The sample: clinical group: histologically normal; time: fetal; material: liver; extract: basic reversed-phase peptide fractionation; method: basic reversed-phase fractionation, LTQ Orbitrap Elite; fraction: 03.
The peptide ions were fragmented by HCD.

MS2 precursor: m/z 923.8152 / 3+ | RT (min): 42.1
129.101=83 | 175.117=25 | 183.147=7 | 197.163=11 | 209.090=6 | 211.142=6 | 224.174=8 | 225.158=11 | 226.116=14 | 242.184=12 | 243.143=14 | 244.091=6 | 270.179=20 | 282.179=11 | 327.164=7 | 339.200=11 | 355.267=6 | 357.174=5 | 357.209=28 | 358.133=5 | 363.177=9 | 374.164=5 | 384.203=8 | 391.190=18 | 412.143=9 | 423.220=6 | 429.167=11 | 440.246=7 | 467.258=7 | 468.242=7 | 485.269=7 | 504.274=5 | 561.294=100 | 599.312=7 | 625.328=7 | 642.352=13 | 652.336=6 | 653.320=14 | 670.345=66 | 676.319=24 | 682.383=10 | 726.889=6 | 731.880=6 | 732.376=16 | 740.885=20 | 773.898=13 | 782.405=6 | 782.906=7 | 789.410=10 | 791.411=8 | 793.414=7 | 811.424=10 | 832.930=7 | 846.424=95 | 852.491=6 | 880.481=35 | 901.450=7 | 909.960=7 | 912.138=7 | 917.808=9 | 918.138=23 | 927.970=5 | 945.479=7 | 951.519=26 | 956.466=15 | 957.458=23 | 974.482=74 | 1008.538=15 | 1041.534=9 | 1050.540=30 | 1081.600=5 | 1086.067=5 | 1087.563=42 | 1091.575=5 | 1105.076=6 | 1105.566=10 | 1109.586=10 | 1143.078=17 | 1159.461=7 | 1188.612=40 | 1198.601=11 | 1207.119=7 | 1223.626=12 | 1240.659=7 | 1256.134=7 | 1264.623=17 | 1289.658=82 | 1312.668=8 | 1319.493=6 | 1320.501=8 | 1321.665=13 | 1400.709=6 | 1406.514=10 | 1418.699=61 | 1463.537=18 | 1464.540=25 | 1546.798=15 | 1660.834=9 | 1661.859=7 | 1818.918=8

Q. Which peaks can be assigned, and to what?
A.
y1: 175.12
y3: 391.19
y4: 504.27
y5: 561.29
y6: 676.32
y7: 789.41
y8: 846.42
y9: 974.48
y10: 1087.56
y11: 1188.61
y12: 1289.66
y13: 1418.70
y14: 1546.80
y14++: 773.90
y15: 1660.83
y17: 1818.92
y17++: 909.96
y18++: 945.48
y20++: 1050.54
y21++: 1086.07
y23++: 1143.08
y24++: 1207.12
y25++: 1264.62
b2: 242.18
b3: 357.21
b4: 485.27
b6: 599.31
b7: 670.35
b8++: 384.20
b9: 880.48
b10: 951.52
b11: 1008.54
b12: 1109.59
b13: 1223.63
b15++: 740.89
b16++: 791.41
b22++: 1105.08
y3-NH3: 374.16
y9-H2O: 956.47
y9-NH3: 957.46
y17-NH3++: 901.45
y20-H2O++: 1041.53
y22-H2O++: 1105.57
y24-NH3++: 1198.60
b2-H2O: 224.17
b2-NH3: 225.16
b3-H2O: 339.20
b4-H2O: 467.26
b4-NH3: 468.24
b7-H2O: 652.34
b7-NH3: 653.32
b7-NH3++: 327.16
b12-H2O: 1091.58
b15-H2O++: 731.88
b15-NH3++: 732.38
b16-H2O++: 782.41
b17-H2O++: 832.93
a7: 642.35
a9: 852.49
precursor-H2O+++: 917.81
precursor-NH3+++: 918.14
int. PL-CO: 183.15
int. PL: 211.14
int. GAP: 226.12
int. NK: 243.14
int. DQ: 244.09
int. APL: 282.18
int. LDQ: 357.17
int. DQGG: 358.13
int. PLAGT: 440.25
b16-H2O++ isotope: 782.91

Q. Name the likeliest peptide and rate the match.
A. {"KLDQGGAPLAGTNKETTIQGLDGLSER": 0.99}

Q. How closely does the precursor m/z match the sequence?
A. m/z (calc) = 923.8174; error = -2.4 ppm.